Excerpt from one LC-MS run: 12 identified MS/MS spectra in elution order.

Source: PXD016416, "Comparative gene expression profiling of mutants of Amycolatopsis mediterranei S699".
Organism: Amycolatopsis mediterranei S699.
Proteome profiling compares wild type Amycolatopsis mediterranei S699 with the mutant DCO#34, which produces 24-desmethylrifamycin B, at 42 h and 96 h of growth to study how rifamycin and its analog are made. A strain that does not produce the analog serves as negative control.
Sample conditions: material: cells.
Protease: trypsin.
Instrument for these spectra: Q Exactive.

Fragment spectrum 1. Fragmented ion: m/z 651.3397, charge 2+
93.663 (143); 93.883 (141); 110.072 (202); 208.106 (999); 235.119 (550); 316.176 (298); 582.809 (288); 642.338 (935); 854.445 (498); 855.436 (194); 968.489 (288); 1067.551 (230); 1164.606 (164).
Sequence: HPVNPNGKPEGR
Posterior probability: 90%
Modified residues: none; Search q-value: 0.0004; Precursor neutral mass: 1300.665 Da; Residues the ladder does not order: P5-R12
Labelled peaks:
93.663 (143) "?"; 93.883 (141) "?"; 110.072 (202) "Imm-H"; 208.106 (999) "?"; 235.119 (550) "b2"; 316.176 (298) "b3-18"; 582.809 (288) "y11^2"; 642.338 (935) "precursor-18^2"; 854.445 (498) "y8"; 855.436 (194) "?"; 968.489 (288) "y9"; 1067.551 (230) "y10"; 1164.606 (164) "y11".

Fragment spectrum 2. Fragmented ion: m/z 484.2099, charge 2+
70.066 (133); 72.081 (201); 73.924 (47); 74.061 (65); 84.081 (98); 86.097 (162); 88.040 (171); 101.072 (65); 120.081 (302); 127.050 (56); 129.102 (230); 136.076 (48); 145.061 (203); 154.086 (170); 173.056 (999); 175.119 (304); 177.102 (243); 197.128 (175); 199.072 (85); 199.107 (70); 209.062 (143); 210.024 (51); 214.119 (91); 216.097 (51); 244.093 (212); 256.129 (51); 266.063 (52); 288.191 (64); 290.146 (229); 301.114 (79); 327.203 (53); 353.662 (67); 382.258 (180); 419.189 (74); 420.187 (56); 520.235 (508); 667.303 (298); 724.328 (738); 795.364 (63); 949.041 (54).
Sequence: DGAGFTEDR
Posterior probability: 99%
Modified residues: none; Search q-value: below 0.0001; Precursor neutral mass: 966.405 Da; Residues the ladder does not order: D1-G2
Labelled peaks:
70.066 (133) "?"; 72.081 (201) "?"; 73.924 (47) "?"; 74.061 (65) "Imm-T"; 84.081 (98) "?"; 86.097 (162) "?"; 88.040 (171) "a1"; 101.072 (65) "?"; 120.081 (302) "Imm-F"; 127.050 (56) "?"; 129.102 (230) "?"; 136.076 (48) "?"; 145.061 (203) "a2"; 154.086 (170) "?"; 173.056 (999) "b2"; 175.119 (304) "y1"; 177.102 (243) "?"; 197.128 (175) "?"; 199.072 (85) "?"; 199.107 (70) "?"; 209.062 (143) "?"; 210.024 (51) "?"; 214.119 (91) "?"; 216.097 (51) "a3"; 244.093 (212) "b3"; 256.129 (51) "?"; 266.063 (52) "?"; 288.191 (64) "?"; 290.146 (229) "y2"; 301.114 (79) "b4"; 327.203 (53) "?"; 353.662 (67) "y6-18^2"; 382.258 (180) "?"; 419.189 (74) "y3"; 420.187 (56) "?"; 520.235 (508) "y4"; 667.303 (298) "y5"; 724.328 (738) "y6"; 795.364 (63) "y7"; 949.041 (54) "?".

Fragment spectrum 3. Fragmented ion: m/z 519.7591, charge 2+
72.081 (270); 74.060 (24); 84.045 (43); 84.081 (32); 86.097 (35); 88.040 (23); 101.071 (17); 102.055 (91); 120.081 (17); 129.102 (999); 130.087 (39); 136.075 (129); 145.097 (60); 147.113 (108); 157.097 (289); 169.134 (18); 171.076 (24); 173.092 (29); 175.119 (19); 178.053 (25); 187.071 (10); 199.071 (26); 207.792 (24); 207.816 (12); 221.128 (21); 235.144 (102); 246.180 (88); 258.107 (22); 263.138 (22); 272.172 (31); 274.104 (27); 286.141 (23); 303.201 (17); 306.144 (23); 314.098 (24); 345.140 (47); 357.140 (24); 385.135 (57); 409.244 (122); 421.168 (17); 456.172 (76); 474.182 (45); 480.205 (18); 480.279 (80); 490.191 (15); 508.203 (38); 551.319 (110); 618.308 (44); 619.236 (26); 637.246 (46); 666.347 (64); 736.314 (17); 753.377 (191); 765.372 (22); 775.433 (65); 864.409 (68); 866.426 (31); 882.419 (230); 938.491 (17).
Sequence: GVESDAAYVK
Posterior probability: 99%
Modified residues: none; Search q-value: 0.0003; Precursor neutral mass: 1037.504 Da; Residues the ladder does not order: G1-V2
Labelled peaks:
72.081 (270) "Imm-V"; 74.060 (24) "?"; 84.045 (43) "Imm-E-18"; 84.081 (32) "Imm-K-17"; 86.097 (35) "?"; 88.040 (23) "Imm-D"; 101.071 (17) "?"; 102.055 (91) "Imm-E"; 120.081 (17) "?"; 129.102 (999) "a2"; 130.087 (39) "y1-17"; 136.075 (129) "Imm-Y"; 145.097 (60) "?"; 147.113 (108) "y1"; 157.097 (289) "b2"; 169.134 (18) "?"; 171.076 (24) "?"; 173.092 (29) "?"; 175.119 (19) "?"; 178.053 (25) "?"; 187.071 (10) "internal DA"; 199.071 (26) "?"; 207.792 (24) "?"; 207.816 (12) "?"; 221.128 (21) "?"; 235.144 (102) "internal YV-28"; 246.180 (88) "y2"; 258.107 (22) "internal DAA"; 263.138 (22) "internal YV"; 272.172 (31) "?"; 274.104 (27) "internal SDA"; 286.141 (23) "b3"; 303.201 (17) "?"; 306.144 (23) "internal AAY"; 314.098 (24) "?"; 345.140 (47) "internal SDAA"; 357.140 (24) "?"; 385.135 (57) "?"; 409.244 (122) "y3"; 421.168 (17) "internal DAAY"; 456.172 (76) "?"; 474.182 (45) "?"; 480.205 (18) "?"; 480.279 (80) "y4"; 490.191 (15) "?"; 508.203 (38) "?"; 551.319 (110) "y5"; 618.308 (44) "?"; 619.236 (26) "?"; 637.246 (46) "?"; 666.347 (64) "y6"; 736.314 (17) "?"; 753.377 (191) "y7"; 765.372 (22) "?"; 775.433 (65) "?"; 864.409 (68) "y8-18"; 866.426 (31) "?"; 882.419 (230) "y8"; 938.491 (17) "?".

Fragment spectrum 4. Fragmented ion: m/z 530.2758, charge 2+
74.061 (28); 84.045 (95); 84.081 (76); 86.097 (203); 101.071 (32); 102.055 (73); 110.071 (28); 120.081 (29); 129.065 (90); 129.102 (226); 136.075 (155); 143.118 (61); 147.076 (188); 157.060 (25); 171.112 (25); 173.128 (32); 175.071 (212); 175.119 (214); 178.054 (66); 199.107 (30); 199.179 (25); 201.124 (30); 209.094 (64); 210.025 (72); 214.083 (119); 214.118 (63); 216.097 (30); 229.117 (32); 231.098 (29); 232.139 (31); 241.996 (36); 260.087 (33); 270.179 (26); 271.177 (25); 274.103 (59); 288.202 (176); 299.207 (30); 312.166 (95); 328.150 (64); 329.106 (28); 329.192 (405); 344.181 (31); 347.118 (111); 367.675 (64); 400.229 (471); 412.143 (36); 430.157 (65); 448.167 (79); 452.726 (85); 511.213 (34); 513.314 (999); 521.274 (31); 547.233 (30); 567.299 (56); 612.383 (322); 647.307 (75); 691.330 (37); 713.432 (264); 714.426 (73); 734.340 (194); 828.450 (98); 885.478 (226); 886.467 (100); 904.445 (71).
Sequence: SSGDTVLAPGR
Posterior probability: 99%
Modified residues: none; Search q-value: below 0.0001; Precursor neutral mass: 1058.537 Da; Residues the ladder does not order: none
Labelled peaks:
74.061 (28) "Imm-T"; 84.045 (95) "?"; 84.081 (76) "?"; 86.097 (203) "Imm-L/I"; 101.071 (32) "?"; 102.055 (73) "?"; 110.071 (28) "?"; 120.081 (29) "?"; 129.065 (90) "?"; 129.102 (226) "?"; 136.075 (155) "?"; 143.118 (61) "?"; 147.076 (188) "a2"; 157.060 (25) "b2-18"; 171.112 (25) "?"; 173.128 (32) "internal TV-28"; 175.071 (212) "b2"; 175.119 (214) "y1"; 178.054 (66) "?"; 199.107 (30) "?"; 199.179 (25) "?"; 201.124 (30) "internal TV"; 209.094 (64) "?"; 210.025 (72) "?"; 214.083 (119) "b3-18"; 214.118 (63) "?"; 216.097 (30) "?"; 229.117 (32) "?"; 231.098 (29) "?"; 232.139 (31) "y2"; 241.996 (36) "?"; 260.087 (33) "internal SGD"; 270.179 (26) "?"; 271.177 (25) "?"; 274.103 (59) "internal GDT"; 288.202 (176) "?"; 299.207 (30) "?"; 312.166 (95) "y3-17"; 328.150 (64) "?"; 329.106 (28) "b4-18"; 329.192 (405) "y3"; 344.181 (31) "?"; 347.118 (111) "b4"; 367.675 (64) "?"; 400.229 (471) "y4"; 412.143 (36) "?"; 430.157 (65) "b5-18"; 448.167 (79) "b5"; 452.726 (85) "?"; 511.213 (34) "?"; 513.314 (999) "y5"; 521.274 (31) "precursor-18^2"; 547.233 (30) "b6"; 567.299 (56) "?"; 612.383 (322) "y6"; 647.307 (75) "?"; 691.330 (37) "?"; 713.432 (264) "y7"; 714.426 (73) "?"; 734.340 (194) "?"; 828.450 (98) "y8"; 885.478 (226) "y9"; 886.467 (100) "?"; 904.445 (71) "?".

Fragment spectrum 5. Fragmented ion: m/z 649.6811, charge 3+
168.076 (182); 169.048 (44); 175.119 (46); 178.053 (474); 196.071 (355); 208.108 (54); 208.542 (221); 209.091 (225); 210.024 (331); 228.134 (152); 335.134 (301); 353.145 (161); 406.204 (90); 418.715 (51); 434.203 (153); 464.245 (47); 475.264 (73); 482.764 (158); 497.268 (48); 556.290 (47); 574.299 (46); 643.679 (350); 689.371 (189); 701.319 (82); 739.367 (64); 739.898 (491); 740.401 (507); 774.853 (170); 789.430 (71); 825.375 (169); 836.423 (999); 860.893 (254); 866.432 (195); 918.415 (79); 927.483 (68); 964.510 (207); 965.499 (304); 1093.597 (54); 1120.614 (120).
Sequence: QPGSVTGTVGVKPTYGGVSR
Posterior probability: 90%
Modified residues: none; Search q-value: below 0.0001; Precursor neutral mass: 1946.021 Da; Residues the ladder does not order: Q1-S4, G7-V9, G10-V11, T14-Y15, G16-S19
Labelled peaks:
168.076 (182) "?"; 169.048 (44) "?"; 175.119 (46) "y1"; 178.053 (474) "?"; 196.071 (355) "?"; 208.108 (54) "b2-18"; 208.542 (221) "?"; 209.091 (225) "b2-17"; 210.024 (331) "?"; 228.134 (152) "?"; 335.134 (301) "?"; 353.145 (161) "b4-17"; 406.204 (90) "?"; 418.715 (51) "y8^2"; 434.203 (153) "?"; 464.245 (47) "?"; 475.264 (73) "y5"; 482.764 (158) "y9^2"; 497.268 (48) "?"; 556.290 (47) "?"; 574.299 (46) "?"; 643.679 (350) "precursor-18^3"; 689.371 (189) "y14^2"; 701.319 (82) "?"; 739.367 (64) "y7"; 739.898 (491) "y15^2"; 740.401 (507) "y15^2 iso1"; 774.853 (170) "?"; 789.430 (71) "y16^2"; 825.375 (169) "?"; 836.423 (999) "y8"; 860.893 (254) "?"; 866.432 (195) "b10-18"; 918.415 (79) "?"; 927.483 (68) "?"; 964.510 (207) "y9"; 965.499 (304) "b11-18"; 1093.597 (54) "b12-18"; 1120.614 (120) "y11".

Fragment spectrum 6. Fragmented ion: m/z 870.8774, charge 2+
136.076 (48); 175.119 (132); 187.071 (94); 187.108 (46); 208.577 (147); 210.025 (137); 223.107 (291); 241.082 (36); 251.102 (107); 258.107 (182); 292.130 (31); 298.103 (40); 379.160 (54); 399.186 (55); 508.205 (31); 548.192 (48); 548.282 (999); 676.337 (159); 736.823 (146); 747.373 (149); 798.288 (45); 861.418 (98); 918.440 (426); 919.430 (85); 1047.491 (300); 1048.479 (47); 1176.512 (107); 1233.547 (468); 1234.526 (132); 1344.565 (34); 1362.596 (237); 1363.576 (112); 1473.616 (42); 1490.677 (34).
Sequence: SYQEGEEGNAQPFER
Posterior probability: 99%
Modified residues: none; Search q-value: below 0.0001; Precursor neutral mass: 1739.740 Da; Residues the ladder does not order: S1-Y2, P12-E14
Labelled peaks:
136.076 (48) "Imm-Y"; 175.119 (132) "y1"; 187.071 (94) "internal EG"; 187.108 (46) "?"; 208.577 (147) "?"; 210.025 (137) "?"; 223.107 (291) "a2"; 241.082 (36) "?"; 251.102 (107) "b2"; 258.107 (182) "internal QE"; 292.130 (31) "internal YQ"; 298.103 (40) "?"; 379.160 (54) "b3"; 399.186 (55) "?"; 508.205 (31) "b4"; 548.192 (48) "b5-17"; 548.282 (999) "y4"; 676.337 (159) "y5"; 736.823 (146) "y13-18^2"; 747.373 (149) "y6"; 798.288 (45) "?"; 861.418 (98) "y7"; 918.440 (426) "y8"; 919.430 (85) "?"; 1047.491 (300) "y9"; 1048.479 (47) "?"; 1176.512 (107) "y10"; 1233.547 (468) "y11"; 1234.526 (132) "?"; 1344.565 (34) "y12-18"; 1362.596 (237) "y12"; 1363.576 (112) "?"; 1473.616 (42) "y13-17"; 1490.677 (34) "y13".

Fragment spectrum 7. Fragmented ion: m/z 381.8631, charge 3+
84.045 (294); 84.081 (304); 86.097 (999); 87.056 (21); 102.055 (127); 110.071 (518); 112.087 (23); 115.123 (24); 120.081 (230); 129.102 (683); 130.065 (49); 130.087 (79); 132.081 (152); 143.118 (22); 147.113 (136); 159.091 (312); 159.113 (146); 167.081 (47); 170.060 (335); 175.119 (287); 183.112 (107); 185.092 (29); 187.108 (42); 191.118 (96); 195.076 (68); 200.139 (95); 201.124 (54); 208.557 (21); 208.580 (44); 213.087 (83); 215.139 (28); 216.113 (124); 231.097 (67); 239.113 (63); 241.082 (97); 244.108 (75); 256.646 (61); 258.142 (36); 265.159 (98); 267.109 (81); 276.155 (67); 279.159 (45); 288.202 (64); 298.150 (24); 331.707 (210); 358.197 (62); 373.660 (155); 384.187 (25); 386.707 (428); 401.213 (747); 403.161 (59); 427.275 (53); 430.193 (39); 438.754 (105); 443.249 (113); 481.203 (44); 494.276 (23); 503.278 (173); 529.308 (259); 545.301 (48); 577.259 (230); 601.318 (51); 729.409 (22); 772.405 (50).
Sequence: EELGWKPER
Posterior probability: 99%
Modified residues: none; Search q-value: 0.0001; Precursor neutral mass: 1142.567 Da; Residues the ladder does not order: P7-E8
Labelled peaks:
84.045 (294) "Imm-E-18"; 84.081 (304) "Imm-K-17"; 86.097 (999) "Imm-L/I"; 87.056 (21) "?"; 102.055 (127) "a1"; 110.071 (518) "?"; 112.087 (23) "Imm-R-17"; 115.123 (24) "?"; 120.081 (230) "?"; 129.102 (683) "?"; 130.065 (49) "?"; 130.087 (79) "?"; 132.081 (152) "?"; 143.118 (22) "?"; 147.113 (136) "?"; 159.091 (312) "Imm-W"; 159.113 (146) "?"; 167.081 (47) "?"; 170.060 (335) "?"; 175.119 (287) "y1"; 183.112 (107) "?"; 185.092 (29) "?"; 187.108 (42) "?"; 191.118 (96) "?"; 195.076 (68) "?"; 200.139 (95) "?"; 201.124 (54) "?"; 208.557 (21) "?"; 208.580 (44) "?"; 213.087 (83) "?"; 215.139 (28) "?"; 216.113 (124) "internal GW-28"; 231.097 (67) "a2"; 239.113 (63) "?"; 241.082 (97) "b2-18"; 244.108 (75) "internal GW"; 256.646 (61) "y4-17^2"; 258.142 (36) "y6^3"; 265.159 (98) "y4^2"; 267.109 (81) "?"; 276.155 (67) "?"; 279.159 (45) "?"; 288.202 (64) "?"; 298.150 (24) "?"; 331.707 (210) "?"; 358.197 (62) "y5^2"; 373.660 (155) "?"; 384.187 (25) "y3-17"; 386.707 (428) "y6^2"; 401.213 (747) "y3"; 403.161 (59) "?"; 427.275 (53) "?"; 430.193 (39) "?"; 438.754 (105) "?"; 443.249 (113) "y7^2"; 481.203 (44) "?"; 494.276 (23) "?"; 503.278 (173) "?"; 529.308 (259) "y4"; 545.301 (48) "?"; 577.259 (230) "?"; 601.318 (51) "?"; 729.409 (22) "?"; 772.405 (50) "y6".

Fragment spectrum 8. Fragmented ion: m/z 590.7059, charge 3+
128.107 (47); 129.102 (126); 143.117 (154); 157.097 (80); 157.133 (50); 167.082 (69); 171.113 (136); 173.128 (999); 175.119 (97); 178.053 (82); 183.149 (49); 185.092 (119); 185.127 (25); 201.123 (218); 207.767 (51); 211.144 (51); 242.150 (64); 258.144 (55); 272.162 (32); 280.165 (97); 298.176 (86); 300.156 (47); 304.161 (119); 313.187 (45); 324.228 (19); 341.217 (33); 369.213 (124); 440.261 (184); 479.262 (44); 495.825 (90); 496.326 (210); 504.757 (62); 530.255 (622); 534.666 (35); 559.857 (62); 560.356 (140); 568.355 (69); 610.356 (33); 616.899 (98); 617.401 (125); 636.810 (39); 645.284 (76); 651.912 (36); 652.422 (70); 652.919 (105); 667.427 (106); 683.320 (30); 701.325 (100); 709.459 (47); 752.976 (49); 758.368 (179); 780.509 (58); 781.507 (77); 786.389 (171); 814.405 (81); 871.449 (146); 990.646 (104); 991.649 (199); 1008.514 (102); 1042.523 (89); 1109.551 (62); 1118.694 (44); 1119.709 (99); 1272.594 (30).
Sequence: VAPSLAIGAPIIVKPAPR
Posterior probability: 99%
Modified residues: none; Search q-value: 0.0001; Precursor neutral mass: 1769.096 Da; Residues the ladder does not order: V1-A2, P3-L5, A6-I7, G8-A9, P10-I11, P15-P17
Labelled peaks:
128.107 (47) "?"; 129.102 (126) "?"; 143.117 (154) "a2"; 157.097 (80) "?"; 157.133 (50) "?"; 167.082 (69) "?"; 171.113 (136) "b2"; 173.128 (999) "?"; 175.119 (97) "y1"; 178.053 (82) "?"; 183.149 (49) "?"; 185.092 (119) "?"; 185.127 (25) "?"; 201.123 (218) "?"; 207.767 (51) "?"; 211.144 (51) "?"; 242.150 (64) "?"; 258.144 (55) "?"; 272.162 (32) "?"; 280.165 (97) "?"; 298.176 (86) "?"; 300.156 (47) "?"; 304.161 (119) "?"; 313.187 (45) "?"; 324.228 (19) "?"; 341.217 (33) "?"; 369.213 (124) "?"; 440.261 (184) "y4"; 479.262 (44) "?"; 495.825 (90) "y9^2"; 496.326 (210) "?"; 504.757 (62) "?"; 530.255 (622) "?"; 534.666 (35) "?"; 559.857 (62) "y11^2"; 560.356 (140) "?"; 568.355 (69) "y5"; 610.356 (33) "?"; 616.899 (98) "?"; 617.401 (125) "?"; 636.810 (39) "?"; 645.284 (76) "?"; 651.912 (36) "y13^2"; 652.422 (70) "?"; 652.919 (105) "?"; 667.427 (106) "y6"; 683.320 (30) "?"; 701.325 (100) "?"; 709.459 (47) "?"; 752.976 (49) "?"; 758.368 (179) "?"; 780.509 (58) "y7"; 781.507 (77) "?"; 786.389 (171) "?"; 814.405 (81) "?"; 871.449 (146) "?"; 990.646 (104) "y9"; 991.649 (199) "?"; 1008.514 (102) "?"; 1042.523 (89) "?"; 1109.551 (62) "?"; 1118.694 (44) "y11"; 1119.709 (99) "?"; 1272.594 (30) "?".
Probably mixed in: TVGIEYTHILDPEER (3+, m/z 591.30): 201.123 = b2, 258.144 = b3, 304.161 = y2, 530.255 = y4, 645.284 = y5, 758.368 = y6, 871.449 = y7, 1008.514 = y8, 1109.551 = y9

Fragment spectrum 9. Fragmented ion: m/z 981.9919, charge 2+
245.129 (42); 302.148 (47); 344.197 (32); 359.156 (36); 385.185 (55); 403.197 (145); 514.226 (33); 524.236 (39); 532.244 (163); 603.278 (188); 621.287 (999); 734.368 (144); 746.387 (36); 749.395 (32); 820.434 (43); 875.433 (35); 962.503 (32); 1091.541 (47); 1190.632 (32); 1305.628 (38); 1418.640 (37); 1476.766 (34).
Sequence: SLTDAGLDVEAAAGQLEFR
Posterior probability: 90%
Modified residues: none; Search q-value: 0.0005; Precursor neutral mass: 1961.969 Da; Residues the ladder does not order: S1-L7, G14-R19
Labelled peaks:
245.129 (42) "?"; 302.148 (47) "?"; 344.197 (32) "?"; 359.156 (36) "?"; 385.185 (55) "?"; 403.197 (145) "?"; 514.226 (33) "?"; 524.236 (39) "?"; 532.244 (163) "?"; 603.278 (188) "?"; 621.287 (999) "?"; 734.368 (144) "?"; 746.387 (36) "?"; 749.395 (32) "y6"; 820.434 (43) "y7"; 875.433 (35) "?"; 962.503 (32) "y9"; 1091.541 (47) "y10"; 1190.632 (32) "y11"; 1305.628 (38) "y12"; 1418.640 (37) "?"; 1476.766 (34) "?".

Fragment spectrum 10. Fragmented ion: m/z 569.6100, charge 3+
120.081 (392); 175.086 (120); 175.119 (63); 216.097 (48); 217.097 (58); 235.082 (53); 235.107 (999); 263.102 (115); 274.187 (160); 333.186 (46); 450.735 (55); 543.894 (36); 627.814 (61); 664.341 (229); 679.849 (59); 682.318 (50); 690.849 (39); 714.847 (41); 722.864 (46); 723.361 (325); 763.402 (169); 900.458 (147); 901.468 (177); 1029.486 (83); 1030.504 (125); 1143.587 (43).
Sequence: DFSSQLEHVFNEVR
Posterior probability: 90%
Modified residues: none; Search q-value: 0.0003; Precursor neutral mass: 1705.808 Da; Residues the ladder does not order: D1-F2, S3-E7, F10-E12
Labelled peaks:
120.081 (392) "Imm-F"; 175.086 (120) "?"; 175.119 (63) "y1"; 216.097 (48) "internal SQ"; 217.097 (58) "?"; 235.082 (53) "?"; 235.107 (999) "a2"; 263.102 (115) "b2"; 274.187 (160) "y2"; 333.186 (46) "?"; 450.735 (55) "y7^2"; 543.894 (36) "?"; 627.814 (61) "?"; 664.341 (229) "y5"; 679.849 (59) "?"; 682.318 (50) "?"; 690.849 (39) "?"; 714.847 (41) "?"; 722.864 (46) "y12^2"; 723.361 (325) "?"; 763.402 (169) "y6"; 900.458 (147) "y7"; 901.468 (177) "?"; 1029.486 (83) "?"; 1030.504 (125) "?"; 1143.587 (43) "?".

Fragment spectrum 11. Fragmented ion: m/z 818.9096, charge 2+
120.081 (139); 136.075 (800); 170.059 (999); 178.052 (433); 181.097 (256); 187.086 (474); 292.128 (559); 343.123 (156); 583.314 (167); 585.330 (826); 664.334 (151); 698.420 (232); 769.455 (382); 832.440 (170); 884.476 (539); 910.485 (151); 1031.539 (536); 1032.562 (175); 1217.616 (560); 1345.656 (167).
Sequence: YQQWFDALPAELR
Posterior probability: 99%
Modified residues: none; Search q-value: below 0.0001; Precursor neutral mass: 1635.805 Da; Residues the ladder does not order: Y1-Q2, P9-R13
Labelled peaks:
120.081 (139) "Imm-F"; 136.075 (800) "Imm-Y"; 170.059 (999) "?"; 178.052 (433) "?"; 181.097 (256) "?"; 187.086 (474) "?"; 292.128 (559) "b2"; 343.123 (156) "?"; 583.314 (167) "?"; 585.330 (826) "y5"; 664.334 (151) "y11-18^2"; 698.420 (232) "y6"; 769.455 (382) "y7"; 832.440 (170) "?"; 884.476 (539) "y8"; 910.485 (151) "?"; 1031.539 (536) "y9"; 1032.562 (175) "?"; 1217.616 (560) "y10"; 1345.656 (167) "y11".

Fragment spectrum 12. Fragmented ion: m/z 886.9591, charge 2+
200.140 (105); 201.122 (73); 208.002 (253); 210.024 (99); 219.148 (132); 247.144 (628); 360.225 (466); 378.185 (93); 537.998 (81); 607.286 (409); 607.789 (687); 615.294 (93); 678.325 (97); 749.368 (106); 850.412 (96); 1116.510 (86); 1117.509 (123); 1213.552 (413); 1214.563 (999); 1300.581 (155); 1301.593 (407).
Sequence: VFLLSPPDVDVTAEDR
Posterior probability: 90%
Modified residues: none; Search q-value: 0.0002; Precursor neutral mass: 1771.904 Da; Residues the ladder does not order: V1-F2, P7-R16
Labelled peaks:
200.140 (105) "?"; 201.122 (73) "internal LS"; 208.002 (253) "?"; 210.024 (99) "?"; 219.148 (132) "a2"; 247.144 (628) "b2"; 360.225 (466) "b3"; 378.185 (93) "?"; 537.998 (81) "?"; 607.286 (409) "y11^2"; 607.789 (687) "?"; 615.294 (93) "?"; 678.325 (97) "?"; 749.368 (106) "?"; 850.412 (96) "?"; 1116.510 (86) "y10"; 1117.509 (123) "?"; 1213.552 (413) "y11"; 1214.563 (999) "?"; 1300.581 (155) "y12"; 1301.593 (407) "?".